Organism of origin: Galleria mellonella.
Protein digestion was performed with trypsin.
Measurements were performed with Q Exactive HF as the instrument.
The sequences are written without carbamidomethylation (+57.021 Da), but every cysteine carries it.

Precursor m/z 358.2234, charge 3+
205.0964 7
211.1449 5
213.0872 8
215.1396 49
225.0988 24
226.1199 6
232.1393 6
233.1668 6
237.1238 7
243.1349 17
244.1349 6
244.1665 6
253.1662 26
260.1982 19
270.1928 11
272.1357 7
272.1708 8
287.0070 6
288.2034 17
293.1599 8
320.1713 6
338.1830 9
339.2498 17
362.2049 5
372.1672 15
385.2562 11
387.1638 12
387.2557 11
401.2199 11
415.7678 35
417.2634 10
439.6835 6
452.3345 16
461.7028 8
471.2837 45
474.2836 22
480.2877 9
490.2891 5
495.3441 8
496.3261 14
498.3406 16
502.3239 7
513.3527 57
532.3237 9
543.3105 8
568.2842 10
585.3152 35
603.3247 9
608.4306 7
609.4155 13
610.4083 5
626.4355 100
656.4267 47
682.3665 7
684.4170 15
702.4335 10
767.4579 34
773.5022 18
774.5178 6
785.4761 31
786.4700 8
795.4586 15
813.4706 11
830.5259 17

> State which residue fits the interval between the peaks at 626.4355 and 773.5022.
A gap of 147.0667 fits phenylalanine (F), residue mass 147.0684.

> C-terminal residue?
That is lysine (K).

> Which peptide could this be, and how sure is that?
LEGFIRPIK - almost certain

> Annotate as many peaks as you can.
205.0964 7 internal GF
211.1449 5 internal PI
213.0872 8 none
215.1396 49 a_2
225.0988 24 none
226.1199 6 none
232.1393 6 none
233.1668 6 none
237.1238 7 none
243.1349 17 b_2
244.1349 6 none
244.1665 6 none
253.1662 26 none
260.1982 19 y_2
270.1928 11 internal IR
272.1357 7 none
272.1708 8 none
287.0070 6 none
288.2034 17 none
293.1599 8 none
320.1713 6 none
338.1830 9 none
339.2498 17 none
362.2049 5 none
372.1672 15 none
385.2562 11 none
387.1638 12 none
387.2557 11 y_6++
401.2199 11 none
415.7678 35 y_7++
417.2634 10 internal FIR
439.6835 6 none
452.3345 16 none
461.7028 8 none
471.2837 45 y_8-H2O++
474.2836 22 internal GFIR
480.2877 9 y_8++
490.2891 5 none
495.3441 8 y_4-H2O
496.3261 14 y_4-NH3
498.3406 16 none
502.3239 7 none
513.3527 57 y_4
532.3237 9 none
543.3105 8 none
568.2842 10 none
585.3152 35 none
603.3247 9 none
608.4306 7 none
609.4155 13 y_5-NH3
610.4083 5 none
626.4355 100 y_5
656.4267 47 none
682.3665 7 none
684.4170 15 none
702.4335 10 none
767.4579 34 none
773.5022 18 y_6
774.5178 6 none
785.4761 31 none
786.4700 8 none
795.4586 15 b_7-H2O
813.4706 11 b_7
830.5259 17 y_7

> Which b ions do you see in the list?
b2 and b7.

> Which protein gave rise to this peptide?
Cathepsin L-like proteinase (LOC113511010, A0A6J1WAM9), residues 338 to 346.